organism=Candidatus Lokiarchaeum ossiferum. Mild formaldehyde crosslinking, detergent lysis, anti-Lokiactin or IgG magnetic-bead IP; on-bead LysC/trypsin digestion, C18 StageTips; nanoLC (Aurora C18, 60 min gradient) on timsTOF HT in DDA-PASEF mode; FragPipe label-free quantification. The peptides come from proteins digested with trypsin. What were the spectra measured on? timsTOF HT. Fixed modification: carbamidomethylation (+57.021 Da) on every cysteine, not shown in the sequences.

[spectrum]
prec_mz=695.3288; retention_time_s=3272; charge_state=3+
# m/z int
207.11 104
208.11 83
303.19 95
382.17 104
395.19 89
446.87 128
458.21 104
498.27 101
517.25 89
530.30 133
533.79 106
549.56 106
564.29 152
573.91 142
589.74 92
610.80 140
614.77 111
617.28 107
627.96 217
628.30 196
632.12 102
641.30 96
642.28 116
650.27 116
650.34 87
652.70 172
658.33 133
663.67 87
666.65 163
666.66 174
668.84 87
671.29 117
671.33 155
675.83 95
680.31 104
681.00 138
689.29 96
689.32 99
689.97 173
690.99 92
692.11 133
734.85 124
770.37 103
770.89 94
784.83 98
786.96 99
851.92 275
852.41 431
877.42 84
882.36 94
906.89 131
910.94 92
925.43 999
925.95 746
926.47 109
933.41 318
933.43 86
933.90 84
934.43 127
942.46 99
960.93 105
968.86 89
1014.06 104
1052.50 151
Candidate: SFFYAWHIVGGVEEEEGK - 0.90
PTMs: none
Theoretical neutral mass: 2082.9687 Da
Matched intensity: 31%
Cleavages seen: 6 of 17
Protein match: proteasome endopeptidase complex (NEF87_001989, A0ABY6HTB1)
Position in protein: 117-134
Protein's organism: Candidatus Lokiarchaeum
Observed mass: 2082.965 Da
Stretches of unproven order: S1-F2, W6-I8, G10-K18
Peak annotations: 925.43 = y16^2+; 852.41 = y15^2+ M+1; 933.41 = y9; 851.92 = y15^2+; 564.29 = y11-H2O^2+; 1052.50 = b8; 734.85 = y13^2+; 458.21 = y9-H2O^2+; 207.11 = a2; 382.17 = b3; 770.37 = y14^2+; 689.32 = parent-H2O^3+